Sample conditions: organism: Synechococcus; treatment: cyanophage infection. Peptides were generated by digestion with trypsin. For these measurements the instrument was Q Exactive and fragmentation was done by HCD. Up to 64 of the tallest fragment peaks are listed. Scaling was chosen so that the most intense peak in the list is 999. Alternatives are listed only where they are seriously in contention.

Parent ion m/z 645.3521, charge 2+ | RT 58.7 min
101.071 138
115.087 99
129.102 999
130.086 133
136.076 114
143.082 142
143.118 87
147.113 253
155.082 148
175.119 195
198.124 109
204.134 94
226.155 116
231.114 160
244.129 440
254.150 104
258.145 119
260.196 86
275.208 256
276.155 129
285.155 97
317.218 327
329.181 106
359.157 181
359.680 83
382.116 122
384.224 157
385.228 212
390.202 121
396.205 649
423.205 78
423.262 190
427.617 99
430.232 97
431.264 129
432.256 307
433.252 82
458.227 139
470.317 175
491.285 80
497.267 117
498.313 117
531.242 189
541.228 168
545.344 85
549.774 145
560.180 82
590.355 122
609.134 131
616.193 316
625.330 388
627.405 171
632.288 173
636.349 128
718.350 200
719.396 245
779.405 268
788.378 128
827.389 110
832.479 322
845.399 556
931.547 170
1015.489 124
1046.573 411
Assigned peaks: y1 +K (147.11), y2 +K (275.21), y4 +TD (491.29), y5 +V (590.36), y6 +E (719.40), y7 +I (832.48), y8 +V (931.55), y9 +D (1046.57), b2 +GK[Carboxymethyl] (244.13), b3 +D (359.16), b4 +V (458.23), b9 (1015.49), y1-H2O (129.10), y1-NH3 (130.09), a4 (430.23), prec-H2O++ (636.35)
Assignment: GK[Carboxymethyl]DVIEVTDKK
P(correct): 70%
Measured neutral mass: 1288.690 Da